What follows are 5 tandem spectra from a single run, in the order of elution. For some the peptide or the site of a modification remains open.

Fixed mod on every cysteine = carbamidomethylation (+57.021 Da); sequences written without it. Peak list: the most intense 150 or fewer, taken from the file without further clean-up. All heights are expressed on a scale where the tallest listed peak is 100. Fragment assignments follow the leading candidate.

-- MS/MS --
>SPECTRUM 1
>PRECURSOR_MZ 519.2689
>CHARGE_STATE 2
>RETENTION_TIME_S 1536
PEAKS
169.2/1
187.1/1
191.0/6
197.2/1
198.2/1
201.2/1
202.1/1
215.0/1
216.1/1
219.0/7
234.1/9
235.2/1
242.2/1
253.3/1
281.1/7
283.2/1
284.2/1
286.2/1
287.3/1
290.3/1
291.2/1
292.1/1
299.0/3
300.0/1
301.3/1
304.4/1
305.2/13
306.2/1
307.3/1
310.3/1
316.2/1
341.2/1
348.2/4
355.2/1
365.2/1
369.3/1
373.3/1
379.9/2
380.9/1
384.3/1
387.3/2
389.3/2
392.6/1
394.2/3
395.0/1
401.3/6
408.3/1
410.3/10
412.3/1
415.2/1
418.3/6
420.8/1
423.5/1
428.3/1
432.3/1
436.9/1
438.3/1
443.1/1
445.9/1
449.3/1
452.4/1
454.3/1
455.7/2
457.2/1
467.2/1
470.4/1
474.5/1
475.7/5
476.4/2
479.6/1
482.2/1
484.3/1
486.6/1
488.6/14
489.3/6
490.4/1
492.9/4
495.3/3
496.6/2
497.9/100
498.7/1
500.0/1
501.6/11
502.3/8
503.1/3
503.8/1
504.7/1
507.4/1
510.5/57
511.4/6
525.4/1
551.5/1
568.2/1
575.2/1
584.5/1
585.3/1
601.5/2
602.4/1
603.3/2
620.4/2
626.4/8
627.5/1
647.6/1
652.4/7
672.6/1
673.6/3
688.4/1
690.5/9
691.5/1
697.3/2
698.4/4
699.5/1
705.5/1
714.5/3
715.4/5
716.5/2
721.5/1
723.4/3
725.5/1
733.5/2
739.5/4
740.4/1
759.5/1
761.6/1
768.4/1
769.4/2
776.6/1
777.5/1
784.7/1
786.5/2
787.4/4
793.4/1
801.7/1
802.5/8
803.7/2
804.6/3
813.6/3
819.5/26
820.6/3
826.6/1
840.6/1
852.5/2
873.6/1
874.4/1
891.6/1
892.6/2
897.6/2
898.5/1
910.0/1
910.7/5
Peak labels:
191.0  a2
219.0  b2
234.1  y2
305.2  y3
348.2  b3
410.3  y7 2+
418.3  y4
510.5  parent-H2O 2+
603.3  b5-NH3
690.5  y6
691.5  y6 iso1
715.4  b6-H2O
716.5  b6-H2O iso1
786.5  b7-H2O
787.4  b7-NH3
802.5  y7-NH3
803.7  y7-NH3 iso1
819.5  y7
820.6  y7 iso1
Possible sequences:
- SMEK[Carbamyl]TIASK - very likely
Observed mass: 1036.523 Da

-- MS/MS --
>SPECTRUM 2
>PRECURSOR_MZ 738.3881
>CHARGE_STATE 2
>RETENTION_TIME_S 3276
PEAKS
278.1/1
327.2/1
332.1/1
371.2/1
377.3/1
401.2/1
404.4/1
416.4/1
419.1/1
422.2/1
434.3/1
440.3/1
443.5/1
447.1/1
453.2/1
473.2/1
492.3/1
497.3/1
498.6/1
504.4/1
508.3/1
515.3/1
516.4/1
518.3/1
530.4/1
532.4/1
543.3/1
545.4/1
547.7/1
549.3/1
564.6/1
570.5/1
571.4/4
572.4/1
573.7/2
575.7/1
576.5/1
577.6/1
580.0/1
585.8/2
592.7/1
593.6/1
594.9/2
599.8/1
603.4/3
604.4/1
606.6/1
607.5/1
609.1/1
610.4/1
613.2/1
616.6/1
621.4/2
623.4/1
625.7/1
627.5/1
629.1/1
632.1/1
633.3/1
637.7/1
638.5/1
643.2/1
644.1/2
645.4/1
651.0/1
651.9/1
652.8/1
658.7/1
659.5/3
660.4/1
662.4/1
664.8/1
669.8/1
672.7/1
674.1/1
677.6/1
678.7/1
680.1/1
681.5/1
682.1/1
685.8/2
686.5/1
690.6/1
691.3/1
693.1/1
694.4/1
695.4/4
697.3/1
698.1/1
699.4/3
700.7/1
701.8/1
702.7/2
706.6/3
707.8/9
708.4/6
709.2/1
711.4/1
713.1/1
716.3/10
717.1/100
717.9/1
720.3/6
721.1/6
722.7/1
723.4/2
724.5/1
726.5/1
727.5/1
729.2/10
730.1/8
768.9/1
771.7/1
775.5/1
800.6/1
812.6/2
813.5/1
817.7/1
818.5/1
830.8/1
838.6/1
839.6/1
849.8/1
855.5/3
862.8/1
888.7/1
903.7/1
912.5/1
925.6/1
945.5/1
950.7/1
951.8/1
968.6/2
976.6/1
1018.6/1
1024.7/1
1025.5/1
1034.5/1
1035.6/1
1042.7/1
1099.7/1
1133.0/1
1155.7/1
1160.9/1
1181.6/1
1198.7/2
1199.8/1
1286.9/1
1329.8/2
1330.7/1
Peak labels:
571.4  y5
572.4  y5 iso1
594.9  y10 2+
603.4  b6-H2O
604.4  b6-H2O iso1
659.5  y11 2+
706.6  a7
716.3  b7-H2O
729.2  parent-H2O 2+
855.5  y7
968.6  y8
1198.7  b11
1199.8  b11 iso1
Possible sequences:
- ASEGYILK[Carbamyl]HGVMK - likely
Observed mass: 1474.762 Da

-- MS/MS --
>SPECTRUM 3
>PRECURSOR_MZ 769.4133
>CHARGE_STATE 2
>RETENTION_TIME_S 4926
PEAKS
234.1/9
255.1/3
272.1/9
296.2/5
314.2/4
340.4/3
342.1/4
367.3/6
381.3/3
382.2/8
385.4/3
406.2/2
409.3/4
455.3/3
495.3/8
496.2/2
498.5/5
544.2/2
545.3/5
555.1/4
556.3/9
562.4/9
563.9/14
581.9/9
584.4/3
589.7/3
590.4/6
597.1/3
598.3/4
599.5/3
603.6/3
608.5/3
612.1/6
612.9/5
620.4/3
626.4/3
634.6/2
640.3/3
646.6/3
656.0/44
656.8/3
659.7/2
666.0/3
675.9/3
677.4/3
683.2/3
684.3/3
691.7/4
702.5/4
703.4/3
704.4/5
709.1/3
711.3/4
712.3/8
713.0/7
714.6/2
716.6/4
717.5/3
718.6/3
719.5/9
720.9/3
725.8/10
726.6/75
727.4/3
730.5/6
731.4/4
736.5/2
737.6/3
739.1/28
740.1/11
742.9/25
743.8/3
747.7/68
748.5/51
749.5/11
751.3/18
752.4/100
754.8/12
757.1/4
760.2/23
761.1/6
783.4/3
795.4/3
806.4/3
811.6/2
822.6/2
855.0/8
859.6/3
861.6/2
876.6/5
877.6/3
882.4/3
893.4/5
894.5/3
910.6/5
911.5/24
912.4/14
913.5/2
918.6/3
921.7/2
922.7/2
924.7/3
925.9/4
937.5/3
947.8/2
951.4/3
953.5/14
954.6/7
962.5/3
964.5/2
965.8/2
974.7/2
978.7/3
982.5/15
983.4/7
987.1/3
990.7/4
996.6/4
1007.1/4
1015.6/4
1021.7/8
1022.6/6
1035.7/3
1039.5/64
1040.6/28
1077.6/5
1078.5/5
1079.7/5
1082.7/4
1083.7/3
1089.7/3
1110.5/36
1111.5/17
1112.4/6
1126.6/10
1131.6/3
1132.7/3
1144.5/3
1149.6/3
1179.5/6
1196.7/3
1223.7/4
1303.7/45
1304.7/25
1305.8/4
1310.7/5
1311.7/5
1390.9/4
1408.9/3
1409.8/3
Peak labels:
234.1  y2
296.2  b3-H2O
314.2  b3
406.2  y4
409.3  b4-H2O
498.5  b5
545.3  y5-NH3
556.3  y10 2+
562.4  y5
608.5  b7-H2O
626.4  b7
656.0  y12 2+
712.3  y13 2+
760.2  parent-H2O 2+
893.4  y7-H2O
911.5  y7
912.4  y7 iso1
964.5  y8-H2O
982.5  y8
983.4  y8 iso1
1039.5  y9
1040.6  y9 iso1
1110.5  y10
1111.5  y10 iso1
1131.6  b10
1132.7  b10 iso1
1223.7  y11
1303.7  b12
1304.7  b12 iso1
1310.7  y12
1311.7  y12 iso1
Possible sequences:
- LLSLAGAYWRGDSK isolated at M+1 - near certain
Observed mass: 1536.812 Da (M+1 peak)

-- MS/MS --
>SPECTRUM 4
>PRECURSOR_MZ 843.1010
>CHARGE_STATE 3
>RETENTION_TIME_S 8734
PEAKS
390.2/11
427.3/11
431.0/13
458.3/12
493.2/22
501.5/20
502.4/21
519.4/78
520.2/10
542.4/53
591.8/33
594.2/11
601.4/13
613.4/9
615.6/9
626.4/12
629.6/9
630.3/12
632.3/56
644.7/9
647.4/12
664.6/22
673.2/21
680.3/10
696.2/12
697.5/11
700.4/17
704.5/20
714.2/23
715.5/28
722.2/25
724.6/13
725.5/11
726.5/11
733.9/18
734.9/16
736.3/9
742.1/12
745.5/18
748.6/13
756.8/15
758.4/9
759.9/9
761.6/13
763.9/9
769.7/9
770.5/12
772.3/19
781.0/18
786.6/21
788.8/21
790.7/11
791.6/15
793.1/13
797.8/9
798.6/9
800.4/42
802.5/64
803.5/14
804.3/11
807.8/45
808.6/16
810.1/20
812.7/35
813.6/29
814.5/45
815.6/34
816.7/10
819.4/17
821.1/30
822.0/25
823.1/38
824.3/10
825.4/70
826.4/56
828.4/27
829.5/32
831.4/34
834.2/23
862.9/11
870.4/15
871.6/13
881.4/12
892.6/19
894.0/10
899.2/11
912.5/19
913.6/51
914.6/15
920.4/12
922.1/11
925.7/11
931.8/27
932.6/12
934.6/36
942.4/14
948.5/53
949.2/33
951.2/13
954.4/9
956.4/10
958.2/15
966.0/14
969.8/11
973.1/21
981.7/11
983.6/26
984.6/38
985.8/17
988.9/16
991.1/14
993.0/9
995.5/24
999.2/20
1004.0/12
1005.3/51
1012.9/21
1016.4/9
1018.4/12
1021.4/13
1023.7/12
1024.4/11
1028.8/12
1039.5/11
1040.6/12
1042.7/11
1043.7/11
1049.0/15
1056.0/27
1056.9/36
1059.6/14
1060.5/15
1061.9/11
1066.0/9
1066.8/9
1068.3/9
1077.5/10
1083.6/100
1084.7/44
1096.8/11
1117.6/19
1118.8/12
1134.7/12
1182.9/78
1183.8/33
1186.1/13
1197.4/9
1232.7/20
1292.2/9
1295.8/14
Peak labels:
390.2  y3
502.4  y4-NH3
519.4  y4
520.2  y4 iso1
542.4  b10 2+
591.8  b11 2+
632.3  y5
715.5  b6
745.5  y6
802.5  y7
803.5  y7 iso1
807.8  y15 2+
814.5  b7
913.6  b8
914.6  b8 iso1
948.5  b18 2+
984.6  b9
985.8  b9 iso1
1005.3  b19 2+
1083.6  b10
1084.7  b10 iso1
1117.6  y10
1118.8  y10 iso1
1232.7  y11
1295.8  b12
Possible sequences:
- [Carbamyl]-AIDRSEVVAVVLDGEEGIIEQDK - toss-up
Observed mass: 2526.281 Da

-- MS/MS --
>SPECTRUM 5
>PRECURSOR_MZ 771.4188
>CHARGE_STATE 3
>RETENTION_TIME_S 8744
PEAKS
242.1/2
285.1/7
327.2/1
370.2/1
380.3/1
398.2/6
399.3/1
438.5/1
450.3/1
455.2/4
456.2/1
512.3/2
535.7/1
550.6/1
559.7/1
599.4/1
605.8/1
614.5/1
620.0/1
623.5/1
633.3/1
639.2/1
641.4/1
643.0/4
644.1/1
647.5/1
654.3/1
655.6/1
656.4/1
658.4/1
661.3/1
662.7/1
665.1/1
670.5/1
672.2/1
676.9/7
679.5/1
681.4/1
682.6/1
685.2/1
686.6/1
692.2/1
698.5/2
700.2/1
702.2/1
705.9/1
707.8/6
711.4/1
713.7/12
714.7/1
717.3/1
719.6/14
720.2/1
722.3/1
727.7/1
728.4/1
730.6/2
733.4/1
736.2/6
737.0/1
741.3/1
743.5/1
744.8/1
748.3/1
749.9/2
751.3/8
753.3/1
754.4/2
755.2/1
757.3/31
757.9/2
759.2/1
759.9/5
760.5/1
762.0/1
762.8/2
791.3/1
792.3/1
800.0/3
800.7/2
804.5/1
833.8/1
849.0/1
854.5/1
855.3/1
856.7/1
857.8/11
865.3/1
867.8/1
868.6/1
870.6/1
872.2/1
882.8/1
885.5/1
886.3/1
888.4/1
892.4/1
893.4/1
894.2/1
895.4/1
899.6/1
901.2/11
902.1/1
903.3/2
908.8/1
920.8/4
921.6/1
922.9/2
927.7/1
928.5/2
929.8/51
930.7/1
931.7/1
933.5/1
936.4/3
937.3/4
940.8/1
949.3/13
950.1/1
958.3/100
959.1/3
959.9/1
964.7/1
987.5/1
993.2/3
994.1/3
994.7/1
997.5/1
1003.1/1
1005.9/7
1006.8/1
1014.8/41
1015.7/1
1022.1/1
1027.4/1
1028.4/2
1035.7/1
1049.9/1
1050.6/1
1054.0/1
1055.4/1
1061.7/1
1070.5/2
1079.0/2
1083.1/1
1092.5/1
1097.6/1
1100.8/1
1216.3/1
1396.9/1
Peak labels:
285.1  b2
398.2  b3
399.3  b3 iso1
455.2  b4
456.2  b4 iso1
643.0  y12 2+
676.9  y19 3+
713.7  y20-H2O 3+ or y20-NH3 3+
719.6  y20 3+
736.2  y13 2+
754.4  y6-NH3
755.2  y6-NH3 iso1
800.0  y14 2+
857.8  y15 2+
901.2  y16 2+
929.8  y17 2+
949.3  b18 2+ or y18-H2O 2+
958.3  y18 2+
1014.8  y19 2+
Possible sequences:
- [Carbamyl]-LQIGGSDQWGNITAGLELIRK - very likely
Observed mass: 2311.235 Da

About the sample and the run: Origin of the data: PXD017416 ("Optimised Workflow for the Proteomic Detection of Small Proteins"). Species of origin: Bacillus subtilis subsp. subtilis str. 168. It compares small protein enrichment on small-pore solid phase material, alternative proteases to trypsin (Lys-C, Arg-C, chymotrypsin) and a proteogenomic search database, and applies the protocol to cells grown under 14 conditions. Experimental condition: strain: 168 trp+; material: cells; extract: Lys-C digest; method: LTQ Orbitrap Elite, CID. Enzyme used for proteolysis: trypsin. Fragment ions were generated by CID. Fragment tolerance: 0.5 m/z.